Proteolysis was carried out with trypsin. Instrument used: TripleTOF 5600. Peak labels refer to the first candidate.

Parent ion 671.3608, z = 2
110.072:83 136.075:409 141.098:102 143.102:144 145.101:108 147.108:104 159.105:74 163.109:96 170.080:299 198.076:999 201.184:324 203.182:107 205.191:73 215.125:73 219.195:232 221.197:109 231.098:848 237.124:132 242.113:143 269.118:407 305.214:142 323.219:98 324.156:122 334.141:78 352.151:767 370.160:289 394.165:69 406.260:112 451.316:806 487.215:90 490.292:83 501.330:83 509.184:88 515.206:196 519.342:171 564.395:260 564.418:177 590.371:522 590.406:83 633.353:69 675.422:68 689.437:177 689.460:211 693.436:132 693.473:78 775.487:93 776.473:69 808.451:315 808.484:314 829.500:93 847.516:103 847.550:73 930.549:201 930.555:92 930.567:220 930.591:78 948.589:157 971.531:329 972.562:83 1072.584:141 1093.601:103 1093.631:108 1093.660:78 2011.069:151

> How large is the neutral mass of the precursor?
1340.707 Da, the result of (m/z minus 1.00728) times 2.

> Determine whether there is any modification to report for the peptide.
Yes. To be listed: an iTRAQ 8-plex tag on the N-terminus.

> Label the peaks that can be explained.
136.075 [imm(Y)], 231.098 [y2+], 305.214 [whole tag], 394.165 [y3+], 406.260 [b1+], 501.330 [b2-H2O+], 519.342 [b2+], 590.371 [b3+], 689.460 [b4+], 776.473 [b5+], 829.500 [b6-H2O+], 847.516 [b6+], 930.555 [b7-H2O+], 1093.631 [b8-H2O+]

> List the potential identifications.
[iTRAQ8plex]-TLAVSATYPD, almost certain

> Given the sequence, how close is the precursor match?
Error -4.5 ppm vs. calculated m/z 671.3638.

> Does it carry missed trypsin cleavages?
Zero missed sites.

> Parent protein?
Lectin (Ahy_B09g098987, A0A444XSL0), residues 200 to 209.